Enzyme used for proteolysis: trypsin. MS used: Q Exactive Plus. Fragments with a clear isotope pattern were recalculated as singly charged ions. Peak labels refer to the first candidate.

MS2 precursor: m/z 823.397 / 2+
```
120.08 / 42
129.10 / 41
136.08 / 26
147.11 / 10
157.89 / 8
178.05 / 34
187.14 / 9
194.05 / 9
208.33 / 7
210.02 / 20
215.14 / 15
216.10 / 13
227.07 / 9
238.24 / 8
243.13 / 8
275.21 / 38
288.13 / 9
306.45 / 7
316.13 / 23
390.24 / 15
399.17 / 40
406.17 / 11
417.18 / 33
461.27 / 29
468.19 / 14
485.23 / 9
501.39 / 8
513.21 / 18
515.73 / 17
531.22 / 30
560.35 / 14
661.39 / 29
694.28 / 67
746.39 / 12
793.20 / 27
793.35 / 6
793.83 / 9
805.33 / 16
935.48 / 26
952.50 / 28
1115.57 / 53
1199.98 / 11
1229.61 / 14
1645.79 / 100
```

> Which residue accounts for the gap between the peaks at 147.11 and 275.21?
It works out to 128.10, which fits lysine (K) (residue mass 128.09).

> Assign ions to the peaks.
147.11 (y1); 275.21 (y2); 390.24 (y3); 461.27 (y4); 560.35 (y5); 661.39 (y6); 952.50 (y8); 1115.57 (y9); 1229.61 (y10); 316.13 (b3); 417.18 (b4); 531.22 (b5); 694.28 (b6); 129.10 (y1-H2O); 935.48 (y8-NH3); 399.17 (b4-H2O); 513.21 (b5-H2O); 288.13 (a3); 1645.79 (parent); 216.10 (int. TN); 406.17 (int. NYQ); 120.08 (immonium F); 136.08 (immonium Y)

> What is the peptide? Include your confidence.
[-17.0265]-QGFTNYQYTVADKK 99%

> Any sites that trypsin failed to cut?
Cleavage was missed after K13, for a total of 1.

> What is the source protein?
Type 9 secretion system plug protein N-terminal domain-containing protein (SAMN05444388_101146, A0A1M5FX00), residues 357 to 370.

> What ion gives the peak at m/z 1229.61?
What appears at m/z 1229.61 is y10, namely the last 10 residues (NYQYTVADKK), charge 1+.